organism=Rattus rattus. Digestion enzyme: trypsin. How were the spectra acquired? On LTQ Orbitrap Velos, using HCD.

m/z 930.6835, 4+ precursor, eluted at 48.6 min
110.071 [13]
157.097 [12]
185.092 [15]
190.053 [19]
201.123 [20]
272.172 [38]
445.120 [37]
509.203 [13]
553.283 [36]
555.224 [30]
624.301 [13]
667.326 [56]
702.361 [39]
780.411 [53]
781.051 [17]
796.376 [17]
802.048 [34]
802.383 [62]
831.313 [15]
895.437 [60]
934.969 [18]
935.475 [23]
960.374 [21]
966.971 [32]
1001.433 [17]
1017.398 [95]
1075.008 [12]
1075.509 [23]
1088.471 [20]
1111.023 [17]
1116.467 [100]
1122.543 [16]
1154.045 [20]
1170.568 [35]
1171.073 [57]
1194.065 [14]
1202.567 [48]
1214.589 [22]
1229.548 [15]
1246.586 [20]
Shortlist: {"(+42.01)-M(+15.99)DIHFEEGVLSPSATDM(+15.99)RPEPPNSLDLNGSHPR": 0.99}
Modifications: acetylation on the N-terminus, oxidation on M1 and oxidation on M17
Elemental formula: C157H243N45O56S2
Explained intensity: 85%
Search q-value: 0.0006
Precursor neutral mass: 3718.705 Da
Assigned peaks:
H immonium: 110.071
int(GV): 157.097
int(SP): 185.092
b1: 190.053
int(LS): 201.123
y2: 272.172
b8^2: 509.203
y5: 553.283
b4: 555.224
int(PPNSLD): 624.301
y6: 667.326
y13^2: 702.361
y7: 780.411
y22^3: 802.048
y22^3 M+1: 802.383
y8: 895.437
y17-CH4SO^2: 934.969
y17-CH4SO^2 M+1: 935.475
b7: 960.374
y17^2: 966.971
b8: 1017.398
y19^2: 1075.008
y19^2 M+1: 1075.509
a9: 1088.471
b9: 1116.467
y21^2: 1154.045
y22-CH4SO^2: 1170.568
y22-CH4SO^2 M+1: 1171.073
y22-NH3^2: 1194.065
y22^2: 1202.567
b10: 1229.548